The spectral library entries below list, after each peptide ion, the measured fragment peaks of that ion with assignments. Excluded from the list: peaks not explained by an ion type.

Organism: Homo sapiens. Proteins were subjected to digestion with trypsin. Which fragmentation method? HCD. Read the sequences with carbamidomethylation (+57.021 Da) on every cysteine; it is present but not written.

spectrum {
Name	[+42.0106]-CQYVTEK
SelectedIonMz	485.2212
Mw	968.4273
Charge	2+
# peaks
639.333:100 [y(5)]
377.202:86 [y(3)]
750.366:64 [y(6)-NH3]
175.053:59 [a(1)]
147.113:57 [y(1)]
476.270:46 [y(4)]
331.107:35 [b(2)]
129.102:34 [y(1)-H2O]
130.086:28 [y(1)-NH3]
494.168:27 [b(3)]
276.155:27 [y(2)]
767.393:25 [y(6)]
258.144:22 [y(2)-H2O]
313.095:20 [b(2)-H2O]
476.706:16 [prec-NH3++]
303.112:11 [a(2)]
136.076:11 [Y immonium]
263.138:10 [int YV]
593.241:9 [b(4)]
102.055:8 [E immonium]
314.079:8 [b(2)-NH3]
231.096:7 [int TE]
203.049:7 [b(1)]
676.270:6 [b(5)-H2O]
621.326:6 [y(5)-H2O]
466.173:5 [a(3)]
133.043:5 [C(cam) immonium]
375.198:5 [y(6)-H2O++]
364.184:5 [int YVT]
477.147:4 [b(3)-NH3]
359.191:4 [y(3)-H2O]
101.071:3 [Q immonium]
}
Assignment confidence: near certain

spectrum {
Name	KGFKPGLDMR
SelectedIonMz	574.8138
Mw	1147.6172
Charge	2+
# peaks
306.159:100 [y(2)]
843.470:69 [b(8)]
688.343:52 [y(6)]
461.286:24 [b(4)]
566.304:16 [prec-NH3++]
510.767:16 [y(9)++]
1020.526:11 [y(9)]
565.810:8 [prec-H2O++]
333.191:6 [b(3)]
816.437:5 [y(7)]
276.171:3 [int FK]
175.119:3 [y(1)]
963.511:3 [y(8)]
315.180:3 [b(3)-H2O]
482.257:2 [y(8)++]
826.451:2 [b(8)-NH3]
591.293:2 [y(5)]
825.456:1 [b(8)-H2O]
408.723:1 [y(7)++]
444.261:1 [b(4)-NH3]
316.166:1 [b(3)-NH3]
}
Assignment confidence: near certain